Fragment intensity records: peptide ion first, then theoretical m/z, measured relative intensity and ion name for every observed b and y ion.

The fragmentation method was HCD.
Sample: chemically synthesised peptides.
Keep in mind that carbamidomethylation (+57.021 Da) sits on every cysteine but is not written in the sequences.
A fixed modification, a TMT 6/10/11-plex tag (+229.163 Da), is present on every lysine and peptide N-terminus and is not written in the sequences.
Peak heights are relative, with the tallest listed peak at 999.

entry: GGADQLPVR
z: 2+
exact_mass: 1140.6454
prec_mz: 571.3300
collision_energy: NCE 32
peakList:
  - moz: 175.119
    rel_int: 320
    label: "y1"
  - moz: 274.187
    rel_int: 20
    label: "y2"
  - moz: 287.192
    rel_int: 30
    label: "b1"
  - moz: 344.213
    rel_int: 20
    label: "b2"
  - moz: 371.240
    rel_int: 130
    label: "y3"
  - moz: 415.250
    rel_int: 50
    label: "b3"
  - moz: 484.324
    rel_int: 40
    label: "y4"
  - moz: 530.277
    rel_int: 999
    label: "b4"
  - moz: 612.383
    rel_int: 999
    label: "y5"
  - moz: 658.336
    rel_int: 579
    label: "b5"
  - moz: 727.410
    rel_int: 50
    label: "y6"
  - moz: 771.420
    rel_int: 719
    label: "b6"
  - moz: 798.447
    rel_int: 30
    label: "y7"
  - moz: 855.468
    rel_int: 70
    label: "y8"
  - moz: 868.473
    rel_int: 80
    label: "b7"
  - moz: 967.541
    rel_int: 210
    label: "b8"

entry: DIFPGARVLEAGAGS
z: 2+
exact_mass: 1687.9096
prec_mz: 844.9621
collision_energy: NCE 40
peakList:
  - moz: 106.050
    rel_int: 20
    label: "y1"
  - moz: 163.071
    rel_int: 60
    label: "y2"
  - moz: 291.130
    rel_int: 10
    label: "y4"
  - moz: 345.197
    rel_int: 999
    label: "b1"
  - moz: 362.167
    rel_int: 10
    label: "y5"
  - moz: 458.281
    rel_int: 370
    label: "b2"
  - moz: 493.785
    rel_int: 90
    label: "b7^2"
  - moz: 543.319
    rel_int: 20
    label: "b8^2"
  - moz: 599.861
    rel_int: 20
    label: "b9^2"
  - moz: 605.350
    rel_int: 450
    label: "b3"
  - moz: 664.382
    rel_int: 60
    label: "b10^2"
  - moz: 699.901
    rel_int: 20
    label: "b11^2"
  - moz: 702.402
    rel_int: 10
    label: "b4"
  - moz: 728.411
    rel_int: 40
    label: "b12^2"
  - moz: 759.424
    rel_int: 70
    label: "b5"
  - moz: 763.930
    rel_int: 10
    label: "b13^2"
  - moz: 792.441
    rel_int: 10
    label: "b14^2"
  - moz: 830.461
    rel_int: 50
    label: "b6"
  - moz: 859.463
    rel_int: 10
    label: "y9"
  - moz: 930.500
    rel_int: 10
    label: "y10"
  - moz: 987.522
    rel_int: 30
    label: "y11"
  - moz: 1084.575
    rel_int: 160
    label: "y12"
  - moz: 1231.643
    rel_int: 60
    label: "y13"
  - moz: 1344.727
    rel_int: 110
    label: "y14"

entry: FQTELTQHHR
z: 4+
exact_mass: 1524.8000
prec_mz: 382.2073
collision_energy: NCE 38
peakList:
  - moz: 156.593
    rel_int: 60
    label: "y2^2"
  - moz: 175.119
    rel_int: 909
    label: "y1"
  - moz: 225.122
    rel_int: 250
    label: "y3^2"
  - moz: 289.151
    rel_int: 40
    label: "y4^2"
  - moz: 312.178
    rel_int: 759
    label: "y2"
  - moz: 339.675
    rel_int: 320
    label: "y5^2"
  - moz: 377.239
    rel_int: 999
    label: "b1"
  - moz: 396.217
    rel_int: 100
    label: "y6^2"
  - moz: 449.237
    rel_int: 659
    label: "y3"
  - moz: 505.297
    rel_int: 300
    label: "b2"
  - moz: 577.295
    rel_int: 260
    label: "y4"
  - moz: 606.345
    rel_int: 70
    label: "b3"
  - moz: 678.343
    rel_int: 260
    label: "y5"
  - moz: 791.427
    rel_int: 60
    label: "y6"
  - moz: 920.470
    rel_int: 20
    label: "y7"

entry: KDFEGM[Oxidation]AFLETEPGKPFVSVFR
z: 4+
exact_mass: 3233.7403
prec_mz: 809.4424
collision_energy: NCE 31
peakList:
  - moz: 175.119
    rel_int: 182
    label: "y1"
  - moz: 351.731
    rel_int: 726
    label: "b2^2"
  - moz: 489.787
    rel_int: 272
    label: "b4^2"
  - moz: 518.297
    rel_int: 91
    label: "b5^2"
  - moz: 591.815
    rel_int: 182
    label: "b6^2"
  - moz: 627.334
    rel_int: 272
    label: "b7^2"
  - moz: 681.908
    rel_int: 999
    label: "y10^2"
  - moz: 700.868
    rel_int: 272
    label: "b8^2"
  - moz: 746.430
    rel_int: 91
    label: "y11^2"
  - moz: 757.410
    rel_int: 182
    label: "b9^2"
  - moz: 795.431
    rel_int: 182
    label: "b15^3"
  - moz: 796.082
    rel_int: 182
    label: "y19^3"
  - moz: 796.954
    rel_int: 272
    label: "y12^2"
  - moz: 821.931
    rel_int: 182
    label: "b10^2"
  - moz: 851.477
    rel_int: 363
    label: "y7"
  - moz: 861.475
    rel_int: 272
    label: "y13^2"
  - moz: 918.017
    rel_int: 182
    label: "y14^2"
  - moz: 936.976
    rel_int: 272
    label: "b12^2"
  - moz: 991.551
    rel_int: 91
    label: "y15^2"
  - moz: 1362.810
    rel_int: 91
    label: "y10"

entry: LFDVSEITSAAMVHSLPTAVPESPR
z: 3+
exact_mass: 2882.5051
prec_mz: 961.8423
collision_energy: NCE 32
peakList:
  - moz: 175.119
    rel_int: 34
    label: "y1"
  - moz: 272.172
    rel_int: 34
    label: "y2"
  - moz: 343.254
    rel_int: 56
    label: "b1"
  - moz: 359.204
    rel_int: 79
    label: "y3"
  - moz: 490.323
    rel_int: 22
    label: "b2"
  - moz: 585.299
    rel_int: 258
    label: "y5"
  - moz: 605.350
    rel_int: 123
    label: "b3"
  - moz: 645.844
    rel_int: 168
    label: "y12^2"
  - moz: 684.367
    rel_int: 34
    label: "y6"
  - moz: 695.378
    rel_int: 22
    label: "y13^2"
  - moz: 704.418
    rel_int: 56
    label: "b4"
  - moz: 755.405
    rel_int: 22
    label: "y7"
  - moz: 760.898
    rel_int: 22
    label: "y14^2"
  - moz: 791.450
    rel_int: 45
    label: "b5"
  - moz: 796.417
    rel_int: 11
    label: "y15^2"
  - moz: 856.452
    rel_int: 22
    label: "y8"
  - moz: 865.953
    rel_int: 258
    label: "b14^2"
  - moz: 875.451
    rel_int: 22
    label: "y17^2"
  - moz: 909.469
    rel_int: 359
    label: "b15^2"
  - moz: 920.493
    rel_int: 180
    label: "b6"
  - moz: 925.975
    rel_int: 11
    label: "y18^2"
  - moz: 953.505
    rel_int: 999
    label: "y9"
  - moz: 966.011
    rel_int: 146
    label: "b16^2"
  - moz: 982.517
    rel_int: 11
    label: "y19^2"
  - moz: 1033.577
    rel_int: 135
    label: "b7"
  - moz: 1065.061
    rel_int: 22
    label: "b18^2"
  - moz: 1066.589
    rel_int: 225
    label: "y10"
  - moz: 1100.580
    rel_int: 34
    label: "b19^2"
  - moz: 1134.624
    rel_int: 56
    label: "b8"
  - moz: 1140.089
    rel_int: 34
    label: "y22^2"
  - moz: 1150.114
    rel_int: 123
    label: "b20^2"
  - moz: 1153.621
    rel_int: 427
    label: "y11"
  - moz: 1221.656
    rel_int: 45
    label: "b9"
  - moz: 1263.162
    rel_int: 22
    label: "b22^2"
  - moz: 1271.136
    rel_int: 22
    label: "y24^2"
  - moz: 1290.680
    rel_int: 337
    label: "y12"
  - moz: 1292.694
    rel_int: 90
    label: "b10"
  - moz: 1363.731
    rel_int: 180
    label: "b11"
  - moz: 1389.749
    rel_int: 90
    label: "y13"
  - moz: 1494.771
    rel_int: 123
    label: "b12"
  - moz: 1520.789
    rel_int: 56
    label: "y14"
  - moz: 1591.826
    rel_int: 34
    label: "y15"
  - moz: 1593.840
    rel_int: 157
    label: "b13"